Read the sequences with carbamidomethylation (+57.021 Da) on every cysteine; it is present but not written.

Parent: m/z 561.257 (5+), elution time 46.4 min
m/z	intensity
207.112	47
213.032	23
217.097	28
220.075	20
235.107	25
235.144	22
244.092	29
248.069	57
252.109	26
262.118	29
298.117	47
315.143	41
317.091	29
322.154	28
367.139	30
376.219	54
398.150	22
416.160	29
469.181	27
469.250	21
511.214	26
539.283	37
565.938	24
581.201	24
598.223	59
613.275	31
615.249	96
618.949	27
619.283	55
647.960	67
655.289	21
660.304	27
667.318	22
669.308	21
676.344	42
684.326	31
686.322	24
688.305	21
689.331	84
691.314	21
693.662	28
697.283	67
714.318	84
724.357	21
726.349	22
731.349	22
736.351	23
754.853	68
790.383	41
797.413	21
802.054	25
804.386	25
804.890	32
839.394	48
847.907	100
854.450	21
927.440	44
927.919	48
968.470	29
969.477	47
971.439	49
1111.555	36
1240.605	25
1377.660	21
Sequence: WQEGNVFSCSVMHEALHNHYTQK (prob. 65%); or WQQ[Deamidated]GNVFSCSVMHEALHNHYTQK (prob. 10%); or WQQGN[Deamidated]VFSCSVMHEALHNHYTQK (prob. 10%)
Measured neutral mass: 2801.249 Da
Fragment assignments, taking the likeliest candidate:
mz,ion
207.11,FS-CO internal
217.10,FS-H2O internal
220.08,SC-CO internal
235.11,FS internal
248.07,SC internal
252.11,HN internal
298.12,b2-NH3
315.14,b2
376.22,y3
398.15,MHE internal
539.28,y4
598.22,b5-NH3
615.25,b5
618.95,y15+++
619.28,y15+++ 13C
647.96,y16+++
676.34,y5
686.32,a6
689.33,y11++
697.28,b6-NH3
714.32,b6
754.85,y12++
790.38,y6
804.39,y13++
804.89,y13++ 13C
839.39,y14-NH3++
847.91,y14++
927.44,y7
927.92,y15++
971.44,y16++
1111.56,y9
1240.61,y10
1377.66,y11

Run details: Sampled organism(s): Homo sapiens. Experimental condition: material: urine; method: MStern blot, Q Exactive, 75 min gradient, DDA. Peptides were generated by digestion with trypsin. Fragmentation = HCD.